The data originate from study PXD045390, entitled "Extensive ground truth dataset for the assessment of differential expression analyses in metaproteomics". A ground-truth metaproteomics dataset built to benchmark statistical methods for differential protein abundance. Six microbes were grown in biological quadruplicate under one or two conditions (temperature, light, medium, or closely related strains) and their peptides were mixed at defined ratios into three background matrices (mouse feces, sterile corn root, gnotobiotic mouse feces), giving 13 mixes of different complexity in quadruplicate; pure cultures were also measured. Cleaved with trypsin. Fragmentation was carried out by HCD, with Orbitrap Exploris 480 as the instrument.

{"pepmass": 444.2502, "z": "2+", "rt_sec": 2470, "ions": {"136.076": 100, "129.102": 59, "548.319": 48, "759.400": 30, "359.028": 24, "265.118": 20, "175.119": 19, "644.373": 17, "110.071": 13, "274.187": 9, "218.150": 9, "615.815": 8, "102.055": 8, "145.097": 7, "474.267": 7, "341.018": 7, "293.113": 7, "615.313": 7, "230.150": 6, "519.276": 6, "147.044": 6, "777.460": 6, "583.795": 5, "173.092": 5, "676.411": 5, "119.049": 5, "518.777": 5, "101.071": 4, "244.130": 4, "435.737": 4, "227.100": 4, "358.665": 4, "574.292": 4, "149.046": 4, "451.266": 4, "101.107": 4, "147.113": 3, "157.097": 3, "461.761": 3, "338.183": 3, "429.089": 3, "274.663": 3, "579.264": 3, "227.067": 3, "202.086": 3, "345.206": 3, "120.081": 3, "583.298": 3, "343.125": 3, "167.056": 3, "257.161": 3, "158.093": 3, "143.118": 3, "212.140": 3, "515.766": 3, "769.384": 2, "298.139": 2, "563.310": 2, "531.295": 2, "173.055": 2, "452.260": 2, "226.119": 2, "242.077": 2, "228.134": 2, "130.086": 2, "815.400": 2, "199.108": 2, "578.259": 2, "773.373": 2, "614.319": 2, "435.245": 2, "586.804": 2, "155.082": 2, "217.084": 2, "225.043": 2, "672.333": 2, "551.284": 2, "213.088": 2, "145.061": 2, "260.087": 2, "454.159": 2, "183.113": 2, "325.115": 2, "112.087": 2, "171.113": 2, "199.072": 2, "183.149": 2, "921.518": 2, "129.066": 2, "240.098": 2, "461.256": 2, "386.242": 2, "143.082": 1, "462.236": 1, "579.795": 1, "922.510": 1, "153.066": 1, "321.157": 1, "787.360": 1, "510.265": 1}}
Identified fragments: 175.119: y1; 274.187: y2; 474.267: y4; 644.373: y6; 759.400: y7; 244.130: b2; 614.319: b6; 158.093: y1-NH3; 257.161: y2-NH3; 226.119: b2-H2O; 227.100: b2-NH3; 199.108: b4-NH3++; 101.107: a1; 435.245: precursor-H2O++; 435.737: precursor-NH3++; 102.055: immonium E; 112.087: immonium R-NH3
Best hit: KDGIAEVR (good, 95%)
PTMs: none
Chemical formula: C37H66N12O13
Theoretical neutral mass: 886.4872 Da
Backbone bonds with an ion: 5 of 7
Neutral mass: 886.486 Da
Peptide ends: one end was not made by the enzyme